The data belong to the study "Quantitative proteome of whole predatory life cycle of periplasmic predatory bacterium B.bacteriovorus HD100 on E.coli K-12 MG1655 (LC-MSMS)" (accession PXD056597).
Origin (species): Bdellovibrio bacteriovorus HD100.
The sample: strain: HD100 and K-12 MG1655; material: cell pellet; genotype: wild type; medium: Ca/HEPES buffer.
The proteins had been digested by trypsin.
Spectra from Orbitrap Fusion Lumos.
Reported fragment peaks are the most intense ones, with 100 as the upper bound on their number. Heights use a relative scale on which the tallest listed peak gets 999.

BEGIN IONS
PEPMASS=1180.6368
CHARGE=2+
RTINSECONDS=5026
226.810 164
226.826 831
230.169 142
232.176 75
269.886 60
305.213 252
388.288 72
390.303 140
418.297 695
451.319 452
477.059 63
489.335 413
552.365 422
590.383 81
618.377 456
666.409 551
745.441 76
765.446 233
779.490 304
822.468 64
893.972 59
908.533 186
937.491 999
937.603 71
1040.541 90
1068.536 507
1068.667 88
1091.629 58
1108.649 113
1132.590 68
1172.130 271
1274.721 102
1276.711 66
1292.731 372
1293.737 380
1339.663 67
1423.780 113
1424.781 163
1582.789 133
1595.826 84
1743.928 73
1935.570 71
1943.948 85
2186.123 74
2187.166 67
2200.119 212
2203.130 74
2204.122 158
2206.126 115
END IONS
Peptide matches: {"[+304.2071]-LAEFGDMPSSLEINTK[+304.2071]": "99%"}
PTMs: a TMTpro tag on the N-terminus and a TMTpro tag on K16; Theoretical neutral mass: 2359.2590 Da; Cleavages seen: 14 of 15; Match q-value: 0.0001; Protein match: Pyruvate dehydrogenase E1 component (ace, Q6MQR6); Location: 430-445; Protein's organism: Bdellovibrio bacteriovorus; Neutral mass: 2359.259 Da
Fragment assignments: 305.213 cleaved tag; 390.303 a1; 418.297 b1; 451.319 y1; 489.335 b2; 552.365 y2; 590.383 a3; 618.377 b3; 666.409 y3; 765.446 b4; 779.490 y4; 822.468 b5; 908.533 y5; 937.491 b6; 1040.541 a7; 1068.536 b7; 1091.629 y7-NH3; 1108.649 y7; 1172.130 parent-NH3++; 1274.721 y9-H2O; 1292.731 y9; 1293.737 y9 M+1; 1339.663 b10; 1423.780 y10; 1424.781 y10 M+1; 1595.826 y12